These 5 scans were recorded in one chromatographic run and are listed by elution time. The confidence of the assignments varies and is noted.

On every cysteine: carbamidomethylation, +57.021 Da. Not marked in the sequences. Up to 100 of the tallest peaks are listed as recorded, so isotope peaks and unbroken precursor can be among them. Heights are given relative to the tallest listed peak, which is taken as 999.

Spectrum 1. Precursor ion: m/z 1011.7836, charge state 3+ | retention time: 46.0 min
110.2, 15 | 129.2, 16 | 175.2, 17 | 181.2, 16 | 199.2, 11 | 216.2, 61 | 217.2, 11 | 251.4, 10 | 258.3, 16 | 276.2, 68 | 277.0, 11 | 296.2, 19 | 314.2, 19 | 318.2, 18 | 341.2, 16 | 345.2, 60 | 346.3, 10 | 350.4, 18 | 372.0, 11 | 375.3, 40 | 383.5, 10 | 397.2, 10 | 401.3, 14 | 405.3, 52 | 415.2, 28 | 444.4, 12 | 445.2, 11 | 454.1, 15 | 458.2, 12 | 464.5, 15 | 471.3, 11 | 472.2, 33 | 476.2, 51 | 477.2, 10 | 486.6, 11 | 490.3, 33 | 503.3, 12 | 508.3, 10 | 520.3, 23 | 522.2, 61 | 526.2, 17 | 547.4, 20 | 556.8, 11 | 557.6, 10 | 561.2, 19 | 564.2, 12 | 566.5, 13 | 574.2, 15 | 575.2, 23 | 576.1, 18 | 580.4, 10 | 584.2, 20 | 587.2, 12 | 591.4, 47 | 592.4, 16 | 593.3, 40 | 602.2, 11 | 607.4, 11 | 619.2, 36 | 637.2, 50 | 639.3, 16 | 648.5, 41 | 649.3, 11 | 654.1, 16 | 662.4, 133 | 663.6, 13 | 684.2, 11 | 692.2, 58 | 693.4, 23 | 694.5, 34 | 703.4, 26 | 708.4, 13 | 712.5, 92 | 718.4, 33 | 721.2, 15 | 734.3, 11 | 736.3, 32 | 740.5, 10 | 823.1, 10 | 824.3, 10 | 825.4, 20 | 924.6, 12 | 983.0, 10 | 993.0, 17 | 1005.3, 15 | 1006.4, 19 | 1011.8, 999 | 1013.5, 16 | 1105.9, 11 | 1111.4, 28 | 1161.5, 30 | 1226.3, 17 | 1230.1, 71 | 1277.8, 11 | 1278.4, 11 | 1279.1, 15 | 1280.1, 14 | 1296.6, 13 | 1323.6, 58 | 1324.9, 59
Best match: SQEMVHLVN[Deamidated]KEPSETPDQCMTADETR (60%); else SQEMVHLVNKEPSETPDQCMTADETR picked at isotope +1 (25%)
The extra dalton could be deamidation or an isotope peak.
What each peak is, assuming the first: 175.2 is y1, 276.2 is y2, 405.3 is y3, 520.3 is y4, 591.4 is y5, 296.2 is y5(2+), 692.2 is y6, 1111.4 is y9, 1323.6 is y11, 662.4 is y11(2+), 1161.5 is y20(2+), 1230.1 is y21(2+), 983.0 is y25(3+), 216.2 is b2, 345.2 is b3, 476.2 is b4, 712.5 is b6, 825.4 is b7, 924.6 is b8, 258.3 is y2-H2O, 503.3 is y4-NH3, 199.2 is b2-NH3, 458.2 is b4-H2O, 110.2 is immonium H, 477.2 is b4+i, 592.4 is y5+i

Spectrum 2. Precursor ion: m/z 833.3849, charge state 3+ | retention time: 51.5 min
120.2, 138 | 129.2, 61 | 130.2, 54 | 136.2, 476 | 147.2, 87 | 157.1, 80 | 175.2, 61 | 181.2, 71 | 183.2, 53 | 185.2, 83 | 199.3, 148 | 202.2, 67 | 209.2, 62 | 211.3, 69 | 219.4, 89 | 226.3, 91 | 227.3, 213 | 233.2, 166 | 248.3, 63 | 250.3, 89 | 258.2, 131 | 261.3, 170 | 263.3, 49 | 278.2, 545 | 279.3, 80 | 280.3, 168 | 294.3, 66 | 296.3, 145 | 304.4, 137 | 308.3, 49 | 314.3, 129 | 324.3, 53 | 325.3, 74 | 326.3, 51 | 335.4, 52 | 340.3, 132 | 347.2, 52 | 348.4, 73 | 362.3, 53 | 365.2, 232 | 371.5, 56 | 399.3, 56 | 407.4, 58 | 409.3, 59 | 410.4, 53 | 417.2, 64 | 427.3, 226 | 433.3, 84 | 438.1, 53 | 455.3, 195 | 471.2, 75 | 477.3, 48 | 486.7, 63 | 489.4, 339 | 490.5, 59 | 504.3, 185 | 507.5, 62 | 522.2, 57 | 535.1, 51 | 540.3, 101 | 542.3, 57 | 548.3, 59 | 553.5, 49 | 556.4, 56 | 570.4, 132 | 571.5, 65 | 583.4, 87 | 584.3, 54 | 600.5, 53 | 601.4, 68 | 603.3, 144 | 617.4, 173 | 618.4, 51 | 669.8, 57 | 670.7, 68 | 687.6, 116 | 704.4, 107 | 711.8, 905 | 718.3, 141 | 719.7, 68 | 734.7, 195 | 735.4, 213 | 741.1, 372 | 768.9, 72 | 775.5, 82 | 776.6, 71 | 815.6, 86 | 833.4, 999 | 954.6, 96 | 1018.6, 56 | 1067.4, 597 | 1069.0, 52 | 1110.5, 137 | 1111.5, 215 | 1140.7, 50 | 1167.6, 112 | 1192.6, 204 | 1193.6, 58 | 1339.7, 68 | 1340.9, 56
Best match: YNSPELDEEGYSIRPEEPGSTK picked at isotope +1 (90%)
What each peak is: 147.2 is y1, 248.3 is y2, 335.4 is y3, 489.4 is y5, 775.5 is y14(2+), 1018.6 is y18(2+), 1067.4 is y19(2+), 711.8 is y19(3+), 1110.5 is y20(2+), 741.1 is y20(3+), 278.2 is b2, 365.2 is b3, 704.4 is b6, 129.2 is y1-H2O, 600.5 is y6-H2O, 347.2 is b3-H2O, 250.3 is a2, 136.2 is immonium Y, 490.5 is y5+i

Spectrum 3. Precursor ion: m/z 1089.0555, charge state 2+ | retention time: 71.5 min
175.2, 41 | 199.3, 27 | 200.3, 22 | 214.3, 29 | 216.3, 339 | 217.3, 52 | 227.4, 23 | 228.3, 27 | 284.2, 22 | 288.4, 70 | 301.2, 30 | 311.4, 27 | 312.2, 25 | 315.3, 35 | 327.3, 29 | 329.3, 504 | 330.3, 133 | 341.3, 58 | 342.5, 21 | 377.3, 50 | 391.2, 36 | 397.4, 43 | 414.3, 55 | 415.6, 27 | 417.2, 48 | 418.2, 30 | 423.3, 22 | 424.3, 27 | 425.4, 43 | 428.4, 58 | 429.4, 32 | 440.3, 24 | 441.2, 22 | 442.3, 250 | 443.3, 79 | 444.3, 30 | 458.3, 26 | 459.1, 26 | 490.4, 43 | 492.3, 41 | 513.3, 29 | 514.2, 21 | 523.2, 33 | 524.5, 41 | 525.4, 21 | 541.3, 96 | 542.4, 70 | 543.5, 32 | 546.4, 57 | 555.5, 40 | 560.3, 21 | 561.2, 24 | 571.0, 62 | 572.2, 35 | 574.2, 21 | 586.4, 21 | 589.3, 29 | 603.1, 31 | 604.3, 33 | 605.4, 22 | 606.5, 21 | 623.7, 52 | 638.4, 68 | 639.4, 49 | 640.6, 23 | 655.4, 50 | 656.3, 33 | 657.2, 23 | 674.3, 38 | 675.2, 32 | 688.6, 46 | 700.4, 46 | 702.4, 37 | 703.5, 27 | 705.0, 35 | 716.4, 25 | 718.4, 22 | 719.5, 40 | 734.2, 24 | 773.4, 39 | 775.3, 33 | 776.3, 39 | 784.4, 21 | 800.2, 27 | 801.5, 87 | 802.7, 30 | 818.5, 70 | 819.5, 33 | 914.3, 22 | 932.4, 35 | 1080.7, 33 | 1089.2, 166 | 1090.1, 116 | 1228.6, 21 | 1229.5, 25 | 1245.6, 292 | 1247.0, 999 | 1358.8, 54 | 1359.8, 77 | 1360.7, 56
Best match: TNLIVNYLPQNMTQEELR picked at isotope +1 (50%); else TNLIVNYLPQN[Deamidated]MTQEELR (15%); else TNLIVNYLPQ[Deamidated]NMTQEELR (15%); else TNLIVN[Deamidated]YLPQNMTQEELR (10%)
What each peak is, assuming the first: 175.2 is y1, 288.4 is y2, 417.2 is y3, 546.4 is y4, 1245.6 is y10, 1358.8 is y11, 216.3 is b2, 329.3 is b3, 442.3 is b4, 541.3 is b5, 655.4 is b6, 199.3 is b2-NH3, 311.4 is b3-H2O, 424.3 is b4-H2O, 425.4 is b4-NH3, 524.5 is b5-NH3, 638.4 is b6-NH3, 801.5 is b7-NH3, 301.2 is a3, 414.3 is a4, 443.3 is b4+i, 802.7 is b7-NH3+i

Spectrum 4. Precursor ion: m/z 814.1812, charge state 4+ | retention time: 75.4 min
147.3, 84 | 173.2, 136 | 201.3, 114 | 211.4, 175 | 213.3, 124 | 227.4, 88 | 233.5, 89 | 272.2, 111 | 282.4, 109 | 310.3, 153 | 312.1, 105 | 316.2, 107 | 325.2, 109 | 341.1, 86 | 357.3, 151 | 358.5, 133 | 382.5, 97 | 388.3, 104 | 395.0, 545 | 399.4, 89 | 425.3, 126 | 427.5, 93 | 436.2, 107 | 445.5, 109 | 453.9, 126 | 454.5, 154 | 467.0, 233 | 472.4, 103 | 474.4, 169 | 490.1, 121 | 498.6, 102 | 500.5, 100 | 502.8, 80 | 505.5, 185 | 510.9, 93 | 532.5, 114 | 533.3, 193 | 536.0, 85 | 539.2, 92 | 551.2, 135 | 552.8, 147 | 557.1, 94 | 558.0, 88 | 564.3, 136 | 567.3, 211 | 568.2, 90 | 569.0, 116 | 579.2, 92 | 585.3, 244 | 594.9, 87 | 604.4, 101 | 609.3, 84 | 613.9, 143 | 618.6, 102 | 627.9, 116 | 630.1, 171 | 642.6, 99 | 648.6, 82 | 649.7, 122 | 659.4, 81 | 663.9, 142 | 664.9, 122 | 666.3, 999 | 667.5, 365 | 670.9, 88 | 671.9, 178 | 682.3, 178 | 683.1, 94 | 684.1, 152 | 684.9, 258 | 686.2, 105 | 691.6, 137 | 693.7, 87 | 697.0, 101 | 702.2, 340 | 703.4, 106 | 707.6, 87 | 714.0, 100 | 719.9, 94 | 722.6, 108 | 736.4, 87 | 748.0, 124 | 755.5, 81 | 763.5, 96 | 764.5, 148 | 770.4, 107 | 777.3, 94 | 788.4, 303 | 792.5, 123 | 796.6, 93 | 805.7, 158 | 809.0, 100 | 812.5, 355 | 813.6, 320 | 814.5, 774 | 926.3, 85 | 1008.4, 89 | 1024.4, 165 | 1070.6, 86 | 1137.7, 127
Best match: LQDPLVPIAAPTMPPSGPQPNLETPPQPPPR picked at isotope +1 (45%); else LQDPLVPIAAPTMPPSGPQ[Deamidated]PNLETPPQPPPR (25%); else LQDPLVPIAAPTMPPSGPQPN[Deamidated]LETPPQPPPR (10%)
What each peak is, assuming the first: 272.2 is y2, 788.4 is y7, 395.0 is y7(2+), 567.3 is b5, 666.3 is b6, 763.5 is b7, 770.4 is y7-H2O, 568.2 is b5+i

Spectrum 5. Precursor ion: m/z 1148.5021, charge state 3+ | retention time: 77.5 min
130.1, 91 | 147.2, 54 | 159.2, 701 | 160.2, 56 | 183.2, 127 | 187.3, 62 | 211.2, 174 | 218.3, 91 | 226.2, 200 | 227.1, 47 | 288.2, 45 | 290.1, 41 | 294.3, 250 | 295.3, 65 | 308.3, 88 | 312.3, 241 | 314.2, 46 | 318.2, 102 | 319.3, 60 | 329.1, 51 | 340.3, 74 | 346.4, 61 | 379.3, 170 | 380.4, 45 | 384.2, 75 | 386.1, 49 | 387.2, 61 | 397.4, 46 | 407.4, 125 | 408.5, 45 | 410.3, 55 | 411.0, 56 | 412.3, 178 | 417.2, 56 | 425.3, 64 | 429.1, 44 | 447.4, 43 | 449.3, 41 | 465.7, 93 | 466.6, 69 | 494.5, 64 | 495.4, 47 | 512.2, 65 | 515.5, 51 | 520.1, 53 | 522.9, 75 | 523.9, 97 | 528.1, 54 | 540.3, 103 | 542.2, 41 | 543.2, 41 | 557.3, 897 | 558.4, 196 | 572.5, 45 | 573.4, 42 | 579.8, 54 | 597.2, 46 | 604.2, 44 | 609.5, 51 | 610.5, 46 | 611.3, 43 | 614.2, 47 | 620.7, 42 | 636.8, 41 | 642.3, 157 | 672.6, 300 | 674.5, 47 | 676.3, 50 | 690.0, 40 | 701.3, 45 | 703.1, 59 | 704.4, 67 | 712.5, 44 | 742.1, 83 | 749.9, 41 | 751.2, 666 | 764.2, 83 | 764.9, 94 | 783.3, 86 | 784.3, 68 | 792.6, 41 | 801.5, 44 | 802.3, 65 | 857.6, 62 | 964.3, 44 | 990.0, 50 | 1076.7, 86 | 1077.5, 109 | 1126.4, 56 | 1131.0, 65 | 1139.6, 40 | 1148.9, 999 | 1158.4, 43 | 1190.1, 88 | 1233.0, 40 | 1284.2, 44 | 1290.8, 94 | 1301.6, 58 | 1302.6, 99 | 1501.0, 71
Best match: FCASGPYGGEDCPQ[Deamidated]WMVPITISTSEDPNQAK (55%); else FCASGPYGGEDCPQWMVPITISTSEDPNQAK picked at isotope +1 (10%); else FCASGPYGGEDCPQWMVPITISTSEDPN[Deamidated]QAK (5%)
What each peak is, assuming the first: 147.2 is y1, 218.3 is y2, 346.4 is y3, 557.3 is y5, 672.6 is y6, 801.5 is y7, 1076.7 is y10, 1290.8 is y12, 1501.0 is y14, 751.2 is y14(2+), 1302.6 is y23(2+), 308.3 is b2, 379.3 is b3, 783.3 is b7, 1301.6 is b12, 1077.5 is b19(2+), 130.1 is y1-NH3, 540.3 is y5-NH3, 159.2 is immonium W, 380.4 is b3+i, 558.4 is y5+i

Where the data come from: The specimen is from Mus musculus. The study profiles the retinal proteome of three inherited retinal degeneration mouse models (rd10, RhoP23H/WT and Rpe65 knockout) against age- and sex-matched wild-type mice to find shared disease pathways and drug targets in retinitis pigmentosa. Cohorts were raised at two institutions and measured in three facilities with data-dependent or data-independent acquisition. The runs here are P23H heterozygous retinas from one data-dependent acquisition cohort. Digestion of the proteins employed trypsin. MS instrument: Orbitrap Fusion Lumos | fragmentation: HCD. The fragment scans are low resolution (about ±0.5 m/z).